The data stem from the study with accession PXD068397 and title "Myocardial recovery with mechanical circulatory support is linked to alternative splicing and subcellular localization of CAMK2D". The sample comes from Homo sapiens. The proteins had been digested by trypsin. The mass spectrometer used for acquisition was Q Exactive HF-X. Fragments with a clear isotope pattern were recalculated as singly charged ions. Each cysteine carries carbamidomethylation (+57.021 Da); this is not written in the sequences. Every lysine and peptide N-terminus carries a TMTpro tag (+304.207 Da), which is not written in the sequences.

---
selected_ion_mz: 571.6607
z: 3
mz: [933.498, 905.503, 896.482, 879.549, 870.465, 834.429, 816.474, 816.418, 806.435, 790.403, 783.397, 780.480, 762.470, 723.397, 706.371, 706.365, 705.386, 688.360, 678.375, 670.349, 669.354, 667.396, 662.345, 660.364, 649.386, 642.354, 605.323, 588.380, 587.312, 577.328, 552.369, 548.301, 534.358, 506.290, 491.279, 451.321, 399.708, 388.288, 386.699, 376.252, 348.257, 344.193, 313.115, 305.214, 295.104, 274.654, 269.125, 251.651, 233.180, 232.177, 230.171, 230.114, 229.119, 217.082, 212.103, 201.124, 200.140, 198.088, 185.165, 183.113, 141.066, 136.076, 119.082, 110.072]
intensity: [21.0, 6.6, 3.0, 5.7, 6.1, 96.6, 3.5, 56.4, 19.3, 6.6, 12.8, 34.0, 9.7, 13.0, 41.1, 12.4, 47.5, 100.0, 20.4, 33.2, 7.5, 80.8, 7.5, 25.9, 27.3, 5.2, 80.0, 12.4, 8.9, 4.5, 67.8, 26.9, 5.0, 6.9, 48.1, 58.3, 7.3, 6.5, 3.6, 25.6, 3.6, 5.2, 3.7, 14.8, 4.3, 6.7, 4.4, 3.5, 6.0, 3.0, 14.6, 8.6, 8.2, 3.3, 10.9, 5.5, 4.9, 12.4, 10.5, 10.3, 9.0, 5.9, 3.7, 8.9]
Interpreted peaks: 451.321 [y1+ +K] | 552.369 [y2+ +T] | 667.396 [y3+ +D] | 780.480 [y4+ +I] | 879.549 [y5+ +V] | 376.252 [b1+ +A] | 491.279 [b2+ +D] | 548.301 [b3+ +G] | 605.323 [b4+ +G] | 706.371 [b5+ +T] | 834.429 [b6+ +Q] | 933.498 [b7+ +V] | 534.358 [y2-H2O+] | 649.386 [y3-H2O+] | 762.470 [y4-H2O+] | 660.364 [y10-H2O++] | 587.312 [b4-H2O+] | 688.360 [b5-H2O+] | 816.418 [b6-H2O+] | 348.257 [a1+] | 577.328 [a4+] | 678.375 [a5+] | 806.435 [a6+] | 905.503 [a7+] | 201.124 [internal ID-CO] | 212.103 [internal TQ-H2O] | 217.082 [internal DT] | 229.119 [internal ID] | 230.114 [internal TQ] | 305.214 [intact tag]
Best hit: ADGGTQVIDTK
Certainty: 99%
Also possible: none found
Chemical formula: C61[13C]14H127N15[15N]4O25
Error: +0.1 ppm
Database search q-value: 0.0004
Protein: Dihydrolipoyl dehydrogenase, mitochondrial (DLD, P09622)
Protein positions: 167-177
Stretches of unproven order: none